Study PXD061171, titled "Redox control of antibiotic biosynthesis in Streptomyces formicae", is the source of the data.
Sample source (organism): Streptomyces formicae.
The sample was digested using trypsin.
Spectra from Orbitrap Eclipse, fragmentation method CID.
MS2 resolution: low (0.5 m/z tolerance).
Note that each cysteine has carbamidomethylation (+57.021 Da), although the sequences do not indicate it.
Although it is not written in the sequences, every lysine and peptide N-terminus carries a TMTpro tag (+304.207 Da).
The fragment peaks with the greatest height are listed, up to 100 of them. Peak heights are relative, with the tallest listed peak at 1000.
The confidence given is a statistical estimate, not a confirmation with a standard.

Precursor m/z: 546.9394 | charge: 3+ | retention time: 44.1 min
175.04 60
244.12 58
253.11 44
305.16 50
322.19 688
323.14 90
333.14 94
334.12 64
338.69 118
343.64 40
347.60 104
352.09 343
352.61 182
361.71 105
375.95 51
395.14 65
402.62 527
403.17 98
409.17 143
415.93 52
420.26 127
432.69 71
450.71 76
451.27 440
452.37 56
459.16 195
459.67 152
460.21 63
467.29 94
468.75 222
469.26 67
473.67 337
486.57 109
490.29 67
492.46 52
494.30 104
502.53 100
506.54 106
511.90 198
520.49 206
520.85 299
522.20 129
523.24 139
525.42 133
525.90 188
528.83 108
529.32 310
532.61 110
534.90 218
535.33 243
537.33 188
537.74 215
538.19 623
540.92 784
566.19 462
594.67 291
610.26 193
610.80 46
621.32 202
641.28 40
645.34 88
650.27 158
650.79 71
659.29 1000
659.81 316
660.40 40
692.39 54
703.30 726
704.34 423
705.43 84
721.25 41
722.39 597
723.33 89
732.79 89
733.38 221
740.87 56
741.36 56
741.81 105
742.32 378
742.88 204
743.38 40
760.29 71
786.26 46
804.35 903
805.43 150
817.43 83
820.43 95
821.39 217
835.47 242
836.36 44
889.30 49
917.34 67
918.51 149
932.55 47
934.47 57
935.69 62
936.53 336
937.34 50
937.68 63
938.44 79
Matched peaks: 659.29 b10++, 804.35 y6, 540.92 p-H2O+++, 703.30 y5, 322.19 y2, 538.19 y9++, 722.39 b5, 402.62 y6++, 566.19 y4, 451.27 y3, 704.34 y5 13C, 936.53 b7, 835.47 b6, 468.75 b7++, 621.32 b4, 459.16 y7++ or b2-H2O, 610.26 y11++, 537.33 b8++, 650.27 b10-H2O++, 805.43 y6 13C, 918.51 b7-H2O, 420.26 b1, 732.79 b11++, 723.33 b5 13C, 817.43 b6-H2O, 175.04 y1, 452.37 y3 13C, 305.16 y2-NH3, 937.34 b7 13C, 836.36 b6 13C
First choice: N[+0.9840]GSGTITHDEFR
Confidence: confident, 99%
PTMs: deamidation on N1
Formula: C63[13C]7H108N18[15N]2O25
Error: -0.4 ppm
Measured neutral mass: 1637.796 Da
Order taken from the database: G2-S3